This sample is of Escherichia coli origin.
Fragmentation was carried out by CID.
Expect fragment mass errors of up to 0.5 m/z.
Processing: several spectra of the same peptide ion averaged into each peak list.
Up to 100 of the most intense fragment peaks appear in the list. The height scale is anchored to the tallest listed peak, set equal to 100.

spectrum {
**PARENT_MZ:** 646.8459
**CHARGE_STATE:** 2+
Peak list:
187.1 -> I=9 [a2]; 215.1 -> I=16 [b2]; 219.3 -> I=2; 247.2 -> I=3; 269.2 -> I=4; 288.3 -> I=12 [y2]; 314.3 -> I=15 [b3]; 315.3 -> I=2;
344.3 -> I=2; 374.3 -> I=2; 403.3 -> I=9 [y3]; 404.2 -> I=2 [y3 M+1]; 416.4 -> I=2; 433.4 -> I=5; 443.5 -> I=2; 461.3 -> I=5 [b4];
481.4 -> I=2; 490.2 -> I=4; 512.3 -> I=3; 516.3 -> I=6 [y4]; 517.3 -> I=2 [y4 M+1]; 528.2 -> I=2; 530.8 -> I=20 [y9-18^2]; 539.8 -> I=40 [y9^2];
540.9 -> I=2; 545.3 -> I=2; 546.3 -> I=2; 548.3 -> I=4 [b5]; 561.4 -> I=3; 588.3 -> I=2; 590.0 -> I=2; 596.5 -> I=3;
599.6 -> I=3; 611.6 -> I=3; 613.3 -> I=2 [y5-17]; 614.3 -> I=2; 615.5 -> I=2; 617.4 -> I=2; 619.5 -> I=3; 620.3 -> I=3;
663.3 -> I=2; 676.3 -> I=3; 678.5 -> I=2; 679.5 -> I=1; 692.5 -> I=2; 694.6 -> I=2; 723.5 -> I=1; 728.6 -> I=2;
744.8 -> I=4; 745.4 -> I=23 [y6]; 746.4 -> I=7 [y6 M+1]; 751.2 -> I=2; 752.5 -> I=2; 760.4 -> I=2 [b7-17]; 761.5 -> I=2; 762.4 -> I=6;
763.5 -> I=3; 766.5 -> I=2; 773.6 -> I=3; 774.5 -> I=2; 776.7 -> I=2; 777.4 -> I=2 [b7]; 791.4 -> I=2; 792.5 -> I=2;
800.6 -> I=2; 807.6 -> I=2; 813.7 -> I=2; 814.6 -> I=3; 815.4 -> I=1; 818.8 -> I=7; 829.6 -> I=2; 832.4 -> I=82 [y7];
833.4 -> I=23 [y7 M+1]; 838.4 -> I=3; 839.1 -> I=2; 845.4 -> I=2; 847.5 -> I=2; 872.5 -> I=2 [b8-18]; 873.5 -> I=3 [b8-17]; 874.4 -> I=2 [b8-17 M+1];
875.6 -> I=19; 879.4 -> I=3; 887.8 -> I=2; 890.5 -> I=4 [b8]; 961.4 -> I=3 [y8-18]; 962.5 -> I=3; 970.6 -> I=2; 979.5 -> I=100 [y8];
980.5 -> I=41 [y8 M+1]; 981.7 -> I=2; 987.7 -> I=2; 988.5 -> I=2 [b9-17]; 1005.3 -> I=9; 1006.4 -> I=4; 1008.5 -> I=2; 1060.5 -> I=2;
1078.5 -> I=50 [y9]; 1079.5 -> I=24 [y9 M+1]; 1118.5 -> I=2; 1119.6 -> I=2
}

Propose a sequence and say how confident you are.
* TLVFSDNLDLR - 99%